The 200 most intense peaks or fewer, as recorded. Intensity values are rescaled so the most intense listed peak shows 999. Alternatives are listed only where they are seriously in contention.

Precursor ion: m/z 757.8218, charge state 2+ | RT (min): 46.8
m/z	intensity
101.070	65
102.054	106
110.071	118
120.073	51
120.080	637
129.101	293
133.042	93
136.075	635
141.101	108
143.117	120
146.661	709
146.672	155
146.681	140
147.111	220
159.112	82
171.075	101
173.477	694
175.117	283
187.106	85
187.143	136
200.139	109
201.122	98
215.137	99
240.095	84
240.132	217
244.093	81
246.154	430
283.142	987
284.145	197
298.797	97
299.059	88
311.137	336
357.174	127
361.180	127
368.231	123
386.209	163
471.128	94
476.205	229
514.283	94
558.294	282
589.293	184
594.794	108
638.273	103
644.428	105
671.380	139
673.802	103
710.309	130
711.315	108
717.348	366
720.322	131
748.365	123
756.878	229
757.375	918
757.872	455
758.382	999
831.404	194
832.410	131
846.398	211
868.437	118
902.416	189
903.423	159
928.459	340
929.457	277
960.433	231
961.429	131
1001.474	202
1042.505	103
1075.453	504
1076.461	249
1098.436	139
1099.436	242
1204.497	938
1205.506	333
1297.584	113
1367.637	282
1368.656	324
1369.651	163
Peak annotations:
- y1, 175.117
- y2, 246.154
- y3, 361.180
- y4, 476.205
- y5, 589.293
- y6, 717.348
- y7, 846.398
- y8, 960.433
- y9, 1075.453
- y10, 1204.497
- b2, 311.137
- a2, 283.142
- NE internal, 244.093
- QLD internal, 357.174
- immonium Q, 101.070
- immonium E, 102.054
- immonium F, 120.080
- immonium Y, 136.075
- a2 M+1, 284.145
- y8 M+1, 961.429
- y9 M+1, 1076.461
- y10 M+1, 1205.506
First choice: FYEDNEQLDDAR, probability 99%
Modified residues: none | Molecular formula: C64H91N17O26 | Calculated monoisotopic mass: 1513.6321 Da | Share of listed intensity explained: 40% | Bond coverage: 10 of 11 | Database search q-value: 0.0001 | Order not fixed by the main ion series: F1-Y2

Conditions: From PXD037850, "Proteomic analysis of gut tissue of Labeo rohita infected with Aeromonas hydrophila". Taxon: Labeo rohita. Sample details: material: intestine tissue; treatment: vehicle (PBS injection); time: 48 hours post infection. The peptides come from proteins digested with trypsin. Spectra were acquired by HCD fragmentation; the instrument was Orbitrap Fusion.